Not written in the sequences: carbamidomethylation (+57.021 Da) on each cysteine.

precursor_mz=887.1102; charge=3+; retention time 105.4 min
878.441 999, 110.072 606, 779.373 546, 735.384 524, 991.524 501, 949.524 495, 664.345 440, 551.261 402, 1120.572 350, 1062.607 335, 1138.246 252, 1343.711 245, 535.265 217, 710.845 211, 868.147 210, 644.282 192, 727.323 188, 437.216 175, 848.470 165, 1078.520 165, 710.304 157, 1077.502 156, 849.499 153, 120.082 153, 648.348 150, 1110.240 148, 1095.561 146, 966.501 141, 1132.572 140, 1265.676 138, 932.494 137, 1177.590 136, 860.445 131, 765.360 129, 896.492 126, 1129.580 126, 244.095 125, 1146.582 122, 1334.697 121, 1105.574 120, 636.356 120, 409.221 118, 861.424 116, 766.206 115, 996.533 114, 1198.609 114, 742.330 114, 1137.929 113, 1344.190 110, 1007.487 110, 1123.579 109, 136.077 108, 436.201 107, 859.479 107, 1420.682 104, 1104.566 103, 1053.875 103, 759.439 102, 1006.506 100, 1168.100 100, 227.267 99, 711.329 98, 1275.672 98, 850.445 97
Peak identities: 136.077 is imm Y, 436.201 is y3, 535.265 is y4, 648.348 is y5, 735.384 is y6, 848.470 is y7, 932.494 is y8-NH3, 949.524 is y8, 1062.607 is y9, 1077.502 is b12, 1146.582 is y21-H2O(2+)
Suggested sequence: GSGM(ox)IAGESSLAYNEIITISLVTCR picked at isotope +1
Certainty: weak
Competing matches: GSGM(ox)IAGESSLAYEEIVTISLVTCR (very weak)

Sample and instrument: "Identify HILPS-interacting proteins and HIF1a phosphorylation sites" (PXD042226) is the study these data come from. The specimen is from Homo sapiens. Recorded for this sample: material: RNA pull-down eluate; treatment: bait: biotinylated antisense HILPS RNA (control). Protease for the digest: trypsin. The instrument was Q Exactive, and the fragmentation method was HCD.